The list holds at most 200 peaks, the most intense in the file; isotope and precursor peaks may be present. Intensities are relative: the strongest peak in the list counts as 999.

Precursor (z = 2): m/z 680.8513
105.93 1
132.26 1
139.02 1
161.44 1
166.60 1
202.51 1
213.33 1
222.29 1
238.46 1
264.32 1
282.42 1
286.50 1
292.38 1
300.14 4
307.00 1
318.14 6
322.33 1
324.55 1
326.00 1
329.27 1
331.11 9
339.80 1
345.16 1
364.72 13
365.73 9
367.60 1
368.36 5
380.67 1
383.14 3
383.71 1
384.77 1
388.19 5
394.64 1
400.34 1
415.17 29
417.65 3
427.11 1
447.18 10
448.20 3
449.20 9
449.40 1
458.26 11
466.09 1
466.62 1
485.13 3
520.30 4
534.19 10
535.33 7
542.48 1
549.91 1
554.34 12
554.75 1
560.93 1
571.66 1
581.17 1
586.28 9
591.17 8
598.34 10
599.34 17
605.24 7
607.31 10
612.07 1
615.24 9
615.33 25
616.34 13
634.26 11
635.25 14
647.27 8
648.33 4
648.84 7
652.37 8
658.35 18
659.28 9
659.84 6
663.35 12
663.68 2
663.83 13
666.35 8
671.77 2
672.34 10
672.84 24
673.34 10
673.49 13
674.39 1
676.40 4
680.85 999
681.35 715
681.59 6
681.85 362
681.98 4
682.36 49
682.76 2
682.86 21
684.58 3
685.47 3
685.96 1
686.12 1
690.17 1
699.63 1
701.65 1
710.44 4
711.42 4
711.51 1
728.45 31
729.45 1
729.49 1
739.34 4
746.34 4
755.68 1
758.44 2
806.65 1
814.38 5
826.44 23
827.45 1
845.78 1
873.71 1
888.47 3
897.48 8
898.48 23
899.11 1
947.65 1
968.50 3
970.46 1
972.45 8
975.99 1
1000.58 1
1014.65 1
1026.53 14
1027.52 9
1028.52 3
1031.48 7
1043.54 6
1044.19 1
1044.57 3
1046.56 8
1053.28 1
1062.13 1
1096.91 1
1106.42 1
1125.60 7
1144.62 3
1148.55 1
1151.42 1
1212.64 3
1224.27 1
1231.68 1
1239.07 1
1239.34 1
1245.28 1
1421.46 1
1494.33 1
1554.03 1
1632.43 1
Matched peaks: 300.14 is b3-H2O, 318.14 is b3, 364.72 is y6++, 415.17 is internal VEAD, 447.18 is b4, 598.34 is y5-NH3, 615.24 is b6-H2O, 615.33 is y11++, 672.34 is p-NH3++, 711.42 is y6-NH3, 728.45 is y6, 746.34 is b7, 826.44 is y7-NH3, 827.45 is y7-NH3 M+1, 897.48 is y8-NH3, 1026.53 is y9-NH3, 1027.52 is y9-NH3 M+1, 1028.52 is y9-NH3 M+2, 1043.54 is y9, 1125.60 is y10-NH3, 1212.64 is y11-NH3
Top hit: MSVEADINGLRR (leaning, 75%)
Observed mass: 1359.688 Da

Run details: Biological source: Mycobacterium phage Bxb1. Recorded for this sample: material: purified phage particles; extract: SDS lysate, S-trap tryptic digest. Proteolytic enzyme: trypsin. Source instrument: timsTOF Pro 2.